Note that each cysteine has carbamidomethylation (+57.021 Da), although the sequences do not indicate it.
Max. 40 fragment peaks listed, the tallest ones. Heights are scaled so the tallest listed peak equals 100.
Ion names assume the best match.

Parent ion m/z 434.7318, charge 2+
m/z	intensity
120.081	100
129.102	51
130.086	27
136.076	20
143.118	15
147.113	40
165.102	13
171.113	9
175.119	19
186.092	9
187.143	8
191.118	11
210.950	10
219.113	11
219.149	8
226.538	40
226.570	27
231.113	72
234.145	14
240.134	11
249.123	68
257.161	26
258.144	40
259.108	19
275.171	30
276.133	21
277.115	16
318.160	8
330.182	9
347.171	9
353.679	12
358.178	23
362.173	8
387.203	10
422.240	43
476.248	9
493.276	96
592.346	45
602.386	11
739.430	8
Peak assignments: {"147.11": "y1 +K", "275.17": "y2 +Q", "422.24": "y3 +F", "493.28": "y4 +A", "592.35": "y5 +V", "277.12": "b2 +EF", "129.10": "y1-H2O", "130.09": "y1-NH3", "257.16": "y2-H2O", "258.14": "y2-NH3", "476.25": "y4-NH3", "259.11": "b2-H2O", "358.18": "b3-H2O", "249.12": "a2", "143.12": "internal-VA-CO", "171.11": "internal-VA", "191.12": "internal-AF-CO", "219.11": "internal-AF", "276.13": "internal-FQ", "347.17": "internal-AFQ", "120.08": "Imm-F"}
Candidate sequences:
1. EFVAFQK, 0.99
Mods: none; Formula: C42H61N9O11; Theoretical neutral mass: 867.4491 Da; Explained intensity: 69%; Backbone bonds with an ion: 5 of 6; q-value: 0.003; Protein: Peroxiredoxin (Ferpe_1805, H9UEB5); Location: 49-55; Neutral mass: 867.449 Da; Specificity: one end was not made by the enzyme; Residues the ladder does not order: E1-F2

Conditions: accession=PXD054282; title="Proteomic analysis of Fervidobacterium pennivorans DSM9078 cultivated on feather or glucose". The biological source of the sample is Fervidobacterium pennivorans DSM 9078. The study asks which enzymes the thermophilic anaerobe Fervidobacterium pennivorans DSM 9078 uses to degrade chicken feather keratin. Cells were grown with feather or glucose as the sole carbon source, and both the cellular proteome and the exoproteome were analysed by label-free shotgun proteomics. The sample was digested using trypsin. Run on Orbitrap Exploris 480.